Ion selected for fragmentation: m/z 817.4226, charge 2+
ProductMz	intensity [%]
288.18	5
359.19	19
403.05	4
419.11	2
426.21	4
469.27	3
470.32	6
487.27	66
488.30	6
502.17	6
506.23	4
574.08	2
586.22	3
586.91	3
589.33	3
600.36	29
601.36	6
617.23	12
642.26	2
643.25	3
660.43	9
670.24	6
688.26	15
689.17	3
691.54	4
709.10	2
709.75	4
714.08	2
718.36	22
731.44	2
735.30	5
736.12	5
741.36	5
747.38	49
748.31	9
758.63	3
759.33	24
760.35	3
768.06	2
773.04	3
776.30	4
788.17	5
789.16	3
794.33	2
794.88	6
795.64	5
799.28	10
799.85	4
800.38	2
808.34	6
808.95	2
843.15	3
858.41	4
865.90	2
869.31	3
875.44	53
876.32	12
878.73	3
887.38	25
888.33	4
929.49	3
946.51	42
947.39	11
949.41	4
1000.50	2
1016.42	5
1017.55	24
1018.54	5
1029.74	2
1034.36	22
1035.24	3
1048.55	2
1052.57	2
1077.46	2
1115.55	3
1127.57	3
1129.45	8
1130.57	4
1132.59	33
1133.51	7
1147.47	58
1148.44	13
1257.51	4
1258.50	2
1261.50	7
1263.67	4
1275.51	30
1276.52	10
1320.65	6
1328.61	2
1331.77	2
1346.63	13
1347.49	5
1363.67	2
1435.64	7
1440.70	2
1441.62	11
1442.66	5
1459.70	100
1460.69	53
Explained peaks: 288.18: y2 +IR | 359.19: y3 +A | 487.27: y4 +Q | 600.36: y5 +I | 747.38: y6 +F | 875.44: y7 +Q | 946.51: y8 +A | 1017.55: y9 +A | 1132.59: y10 +D | 1263.67: y11 +M | 1320.65: y12 +G | 1435.64: y13 +D | 718.36: y13++ | 502.17: b5 | 617.23: b6 +D | 688.26: b7 +A | 759.33: b8 +A | 887.38: b9 +Q | 1034.36: b10 +F | 1147.47: b11 +I | 1275.51: b12 +Q | 1346.63: b13 +A | 1459.70: b14 +I | 469.27: y4-H2O | 470.32: y4-NH3 | 858.41: y7-NH3 | 929.49: y8-NH3 | 1000.50: y9-NH3 | 1115.55: y10-NH3 | 670.24: b7-H2O | 741.36: b8-H2O | 869.31: b9-H2O | 1016.42: b10-H2O | 1129.45: b11-H2O | 1257.51: b12-H2O | 1328.61: b13-H2O | 1441.62: b14-H2O | 589.33: a6 | 488.30: y4 isotope | 601.36: y5 isotope | 689.17: b7 isotope | 748.31: y6 isotope | 760.35: b8 isotope | 876.32: y7 isotope | 888.33: b9 isotope | 947.39: y8 isotope | 1018.54: y9 isotope | 1035.24: b10 isotope | 1133.51: y10 isotope | 1148.44: b11 isotope | 1276.52: b12 isotope | 1347.49: b13 isotope | 1460.69: b14 isotope
Candidate peptides:
1) VVDGMDAAQFIQAIR (confidence 50%)
2) VVDGMDAAQFIQALR (confidence 50%)
The sequence fits with Ile and with Leu.

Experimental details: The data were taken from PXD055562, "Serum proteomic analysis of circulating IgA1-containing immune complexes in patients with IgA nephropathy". The digestion used trypsin. Recorded on LTQ Orbitrap Velos. Low-resolution MS/MS; allow 0.5 m/z on fragment masses.